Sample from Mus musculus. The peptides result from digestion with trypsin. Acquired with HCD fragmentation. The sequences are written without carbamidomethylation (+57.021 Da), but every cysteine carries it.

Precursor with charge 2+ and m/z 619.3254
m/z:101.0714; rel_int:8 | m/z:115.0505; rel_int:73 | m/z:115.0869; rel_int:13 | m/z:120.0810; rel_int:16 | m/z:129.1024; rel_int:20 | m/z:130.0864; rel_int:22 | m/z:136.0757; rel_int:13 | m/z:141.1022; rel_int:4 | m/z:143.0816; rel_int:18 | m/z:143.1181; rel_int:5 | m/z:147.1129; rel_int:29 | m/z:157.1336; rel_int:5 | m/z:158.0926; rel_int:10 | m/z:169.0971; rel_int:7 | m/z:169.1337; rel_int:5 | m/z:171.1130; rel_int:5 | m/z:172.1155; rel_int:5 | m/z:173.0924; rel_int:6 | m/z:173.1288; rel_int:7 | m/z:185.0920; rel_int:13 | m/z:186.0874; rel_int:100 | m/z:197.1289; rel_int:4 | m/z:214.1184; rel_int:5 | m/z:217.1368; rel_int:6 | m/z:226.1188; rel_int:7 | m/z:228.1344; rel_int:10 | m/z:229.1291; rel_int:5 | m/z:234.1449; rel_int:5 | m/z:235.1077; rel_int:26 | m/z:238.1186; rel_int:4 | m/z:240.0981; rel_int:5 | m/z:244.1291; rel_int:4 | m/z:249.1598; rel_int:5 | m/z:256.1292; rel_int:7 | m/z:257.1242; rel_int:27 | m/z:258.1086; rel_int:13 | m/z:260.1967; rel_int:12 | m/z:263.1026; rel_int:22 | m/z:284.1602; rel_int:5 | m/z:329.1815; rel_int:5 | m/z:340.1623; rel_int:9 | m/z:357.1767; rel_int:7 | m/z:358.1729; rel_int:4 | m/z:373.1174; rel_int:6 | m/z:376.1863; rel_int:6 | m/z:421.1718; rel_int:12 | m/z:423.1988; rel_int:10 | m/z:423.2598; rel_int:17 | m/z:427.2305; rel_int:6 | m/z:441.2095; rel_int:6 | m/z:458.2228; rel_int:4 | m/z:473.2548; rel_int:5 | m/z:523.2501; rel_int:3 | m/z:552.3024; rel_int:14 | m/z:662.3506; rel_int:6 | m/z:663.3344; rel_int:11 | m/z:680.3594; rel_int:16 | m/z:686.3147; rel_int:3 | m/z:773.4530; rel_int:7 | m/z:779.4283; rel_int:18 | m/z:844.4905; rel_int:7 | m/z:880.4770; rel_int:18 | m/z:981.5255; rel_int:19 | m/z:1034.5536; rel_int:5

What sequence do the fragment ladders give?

The precursor is at m/z 619.3254, its charge is 2+, and its neutral mass is 1236.636 Da.

We read the y series from the C-terminus, starting from water plus a proton (19.018):
y1 147.1129: +128.0951 = K
y2 260.1967: +113.0838 = L/I
y3 423.2598: +163.0631 = Y
y4 552.3024: +129.0426 = E
y5 680.3594: +128.0570 = Q
y6 779.4283: +99.0689 = V
y7 880.4770: +101.0487 = T
y8 981.5255: +101.0485 = T
Subtracting the last y ion from MH+: 256.12 = a gap consistent with Q + Q

b ions, from the N-terminus, starting at a proton (1.007):
b(n) 115.0505: +114.0432 = a gap consistent with N, or G + G
b(n) 186.0874: +71.0369 = A
b(n) 257.1242: +71.0368 = A
b(n) 358.1729: +101.0487 = T

Result: <114.0432>AATTVQEYLK, incomplete where a mass is shown. Any L could be I.

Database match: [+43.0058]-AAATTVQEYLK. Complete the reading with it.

Gap 114.0432 -> [+43.0058]-A (114.043)
Peptide mass: 1236.635 Da (calculated).

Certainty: 85%
Peaks accounted for: immonium Q = 101.0714, b1 = 115.0505, int(AA-CO) = 115.0869, y1-H2O = 129.1024, y1-NH3 = 130.0864, immonium Y = 136.0757, int(AA) = 143.0816, y1 = 147.1129, a2 = 158.0926, int(AT) = 173.0924, b2 = 186.0874, int(AAT-H2O) = 226.1188, int(VQ) = 228.1344, a3 = 229.1291, int(QE-H2O) = 240.0981, int(AAT) = 244.1291, b3 = 257.1242, int(QE) = 258.1086, y2 = 260.1967, int(TVQ) = 329.1815, b4-H2O = 340.1623, int(VQE) = 357.1767, b4 = 358.1729, int(QEY) = 421.1718, y3 = 423.2598, b5-H2O = 441.2095, int(TVQE) = 458.2228, y4 = 552.3024, y5-H2O = 662.3506, y5-NH3 = 663.3344, y5 = 680.3594, y6 = 779.4283, y7 = 880.4770, y8 = 981.5255, y9-H2O = 1034.5536